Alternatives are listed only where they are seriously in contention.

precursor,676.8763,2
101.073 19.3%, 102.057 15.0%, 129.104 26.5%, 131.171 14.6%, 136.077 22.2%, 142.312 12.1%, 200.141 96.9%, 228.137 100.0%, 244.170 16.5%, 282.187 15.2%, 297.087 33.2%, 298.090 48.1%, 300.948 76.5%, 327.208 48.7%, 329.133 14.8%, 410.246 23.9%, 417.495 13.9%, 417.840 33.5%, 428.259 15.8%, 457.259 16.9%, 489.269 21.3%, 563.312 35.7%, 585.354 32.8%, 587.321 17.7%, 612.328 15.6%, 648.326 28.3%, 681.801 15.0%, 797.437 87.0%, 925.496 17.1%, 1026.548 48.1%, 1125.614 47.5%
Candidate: (cam)-AVVTQPDKPQGR
How sure: likely, 70%
Not ruled out: another sequence or form (long shot, 30%)
Identified fragments:
- a1, 101.073
- a2, 200.141
- b2, 228.137
- b3, 327.208
- b4-H2O, 410.246
- b4, 428.259
- y4, 457.259
- y10²⁺, 563.312
- y5, 585.354
- y7, 797.437
- y8, 925.496
- y9, 1026.548
- y10, 1125.614

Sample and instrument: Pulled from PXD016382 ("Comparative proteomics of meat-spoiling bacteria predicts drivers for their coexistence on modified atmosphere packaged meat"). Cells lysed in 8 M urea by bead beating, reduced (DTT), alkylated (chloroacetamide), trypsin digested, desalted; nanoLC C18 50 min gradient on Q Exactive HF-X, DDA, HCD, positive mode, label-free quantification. The proteins were cleaved with trypsin. Recorded with HCD fragmentation (instrument: Q Exactive HF-X).